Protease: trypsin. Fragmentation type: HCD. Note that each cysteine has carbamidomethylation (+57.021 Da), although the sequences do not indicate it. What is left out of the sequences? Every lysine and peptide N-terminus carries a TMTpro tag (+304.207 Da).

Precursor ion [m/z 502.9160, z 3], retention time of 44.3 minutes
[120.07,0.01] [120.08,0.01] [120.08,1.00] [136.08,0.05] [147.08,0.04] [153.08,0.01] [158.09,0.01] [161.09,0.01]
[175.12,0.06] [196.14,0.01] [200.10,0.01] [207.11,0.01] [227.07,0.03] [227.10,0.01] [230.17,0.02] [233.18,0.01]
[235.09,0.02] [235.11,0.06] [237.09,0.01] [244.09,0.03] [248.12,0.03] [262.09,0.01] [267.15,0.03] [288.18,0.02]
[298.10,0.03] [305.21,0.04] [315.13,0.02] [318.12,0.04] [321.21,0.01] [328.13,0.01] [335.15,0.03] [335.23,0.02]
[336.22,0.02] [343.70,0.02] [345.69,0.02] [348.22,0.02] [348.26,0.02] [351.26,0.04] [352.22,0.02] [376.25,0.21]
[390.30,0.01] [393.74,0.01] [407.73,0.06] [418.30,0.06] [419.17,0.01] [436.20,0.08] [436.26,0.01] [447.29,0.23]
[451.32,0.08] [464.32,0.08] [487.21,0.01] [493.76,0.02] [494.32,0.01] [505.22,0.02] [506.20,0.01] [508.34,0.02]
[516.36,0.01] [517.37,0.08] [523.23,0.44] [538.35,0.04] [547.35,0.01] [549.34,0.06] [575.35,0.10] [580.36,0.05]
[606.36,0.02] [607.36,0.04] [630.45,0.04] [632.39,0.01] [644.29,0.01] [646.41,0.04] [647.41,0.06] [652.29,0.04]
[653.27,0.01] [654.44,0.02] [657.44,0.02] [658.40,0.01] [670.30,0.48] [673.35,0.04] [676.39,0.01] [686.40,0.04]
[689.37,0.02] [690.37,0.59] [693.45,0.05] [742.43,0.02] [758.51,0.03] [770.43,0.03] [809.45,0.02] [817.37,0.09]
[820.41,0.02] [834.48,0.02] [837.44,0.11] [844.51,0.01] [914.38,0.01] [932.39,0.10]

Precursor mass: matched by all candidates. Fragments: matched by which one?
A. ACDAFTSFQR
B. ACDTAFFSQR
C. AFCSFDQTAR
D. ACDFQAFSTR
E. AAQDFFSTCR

Answer: E
Count the b and y ions that match: 2 for A, 2 for B, 2 for C, 2 for D and 12 for E.

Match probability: 0.99
Annotated peaks: {"120.08": "imm. F", "158.09": "y_1-NH3", "175.12": "y_1", "200.10": "AQ internal", "207.11": "FS-CO internal", "235.11": "FS internal", "244.09": "QD internal", "262.09": "TC internal", "305.21": "whole tag", "315.13": "AQD internal", "318.12": "y_2-NH3", "335.15": "y_2", "348.26": "a_1", "376.25": "b_1", "419.17": "y_3-NH3", "436.20": "y_3", "447.29": "b_2", "505.22": "y_4-H2O", "506.20": "y_4-NH3", "523.23": "y_4", "547.35": "a_3", "575.35": "b_3", "652.29": "y_5-H2O", "653.27": "y_5-NH3", "670.30": "y_5", "673.35": "b_4-NH3", "690.37": "b_4", "809.45": "a_5", "817.37": "y_6", "820.41": "b_5-NH3", "837.44": "b_5", "914.38": "y_7-H2O", "932.39": "y_7"}